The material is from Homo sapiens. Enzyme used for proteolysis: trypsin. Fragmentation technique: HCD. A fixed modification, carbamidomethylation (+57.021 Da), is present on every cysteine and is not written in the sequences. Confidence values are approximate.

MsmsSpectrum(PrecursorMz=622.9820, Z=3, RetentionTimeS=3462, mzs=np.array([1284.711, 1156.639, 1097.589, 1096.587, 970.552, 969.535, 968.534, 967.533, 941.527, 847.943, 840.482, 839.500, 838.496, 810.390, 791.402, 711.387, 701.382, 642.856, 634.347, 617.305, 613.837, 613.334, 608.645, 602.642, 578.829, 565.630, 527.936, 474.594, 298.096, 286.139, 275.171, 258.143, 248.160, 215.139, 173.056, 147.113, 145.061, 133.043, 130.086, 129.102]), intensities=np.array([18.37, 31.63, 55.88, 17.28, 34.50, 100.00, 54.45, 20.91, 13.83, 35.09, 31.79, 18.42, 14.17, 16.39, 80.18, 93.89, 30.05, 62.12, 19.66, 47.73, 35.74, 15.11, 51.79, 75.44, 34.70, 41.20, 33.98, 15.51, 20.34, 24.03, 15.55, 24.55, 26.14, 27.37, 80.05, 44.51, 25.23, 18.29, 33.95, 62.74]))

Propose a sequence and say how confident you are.
(+43.01)-ELCHQWLRPEINTK
Posterior probability: 0.99

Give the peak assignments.
147.113 [y1]; 248.160 [y2]; 701.382 [y6]; 1156.639 [y9]; 578.829 [y9++]; 1284.711 [y10]; 642.856 [y10++]; 711.387 [y11++]; 474.594 [y11+++]; 791.402 [y12++]; 527.936 [y12+++]; 847.943 [y13++]; 565.630 [y13+++]; 173.056 [b1]; 286.139 [b2]; 810.390 [b12++]; 129.102 [y1-H2O]; 130.086 [y1-NH3]; 634.347 [y10-NH3++]; 145.061 [a1]; 258.143 [a2]; 617.305 [prec-NH3+++]; 298.096 [int(CH)]; 133.043 [Imm-C(cam)]